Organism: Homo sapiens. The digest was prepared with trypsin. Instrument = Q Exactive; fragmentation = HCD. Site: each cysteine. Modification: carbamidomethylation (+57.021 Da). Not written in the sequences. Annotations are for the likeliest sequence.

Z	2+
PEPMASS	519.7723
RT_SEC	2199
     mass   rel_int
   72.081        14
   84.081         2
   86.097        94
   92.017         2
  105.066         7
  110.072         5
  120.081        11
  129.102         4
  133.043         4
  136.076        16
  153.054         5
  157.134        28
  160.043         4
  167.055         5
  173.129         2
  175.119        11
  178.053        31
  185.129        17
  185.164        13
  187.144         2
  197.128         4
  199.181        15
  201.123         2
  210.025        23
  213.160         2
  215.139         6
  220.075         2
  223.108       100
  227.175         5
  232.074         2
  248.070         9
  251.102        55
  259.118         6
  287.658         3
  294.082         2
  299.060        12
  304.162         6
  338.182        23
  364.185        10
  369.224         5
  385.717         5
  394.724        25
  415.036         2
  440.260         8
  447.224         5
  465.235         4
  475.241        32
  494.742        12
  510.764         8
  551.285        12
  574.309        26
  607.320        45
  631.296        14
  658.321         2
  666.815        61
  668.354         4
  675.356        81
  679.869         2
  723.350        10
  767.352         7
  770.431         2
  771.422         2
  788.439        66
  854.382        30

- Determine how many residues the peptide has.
  Residue count: 8.

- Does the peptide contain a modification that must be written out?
  No, none.

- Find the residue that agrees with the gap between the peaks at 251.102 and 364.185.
  The interval measures 113.083 and matches leucine or isoleucine (L/I), residue mass 113.084.

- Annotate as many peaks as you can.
  175.119 = y1 +R | 338.182 = y2 +Y | 475.241 = y3 +H | 574.309 = y4 +V | 287.658 = y4^2+ | 675.356 = y5 +T | 788.439 = y6 +L | 394.724 = y6^2+ | 251.102 = b2 +SY | 364.185 = b3 +L | 465.235 = b4 +T | 770.431 = y6-H2O | 385.717 = y6-H2O^2+ | 447.224 = b4-H2O | 223.108 = a2 | 510.764 = precursor-H2O^2+ | 173.129 = int. TV-CO | 187.144 = int. LT-CO | 197.128 = int. LT-H2O | 201.123 = int. TV | 215.139 = int. LT | 72.081 = immonium V | 86.097 = immonium L/I | 110.072 = immonium H | 136.076 = immonium Y

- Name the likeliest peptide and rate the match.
  SYLTVHYR
Confidence in the match: 0.99
Other possibilities: none in contention

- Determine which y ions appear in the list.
  y1, y2, y3, y4, y5 and y6.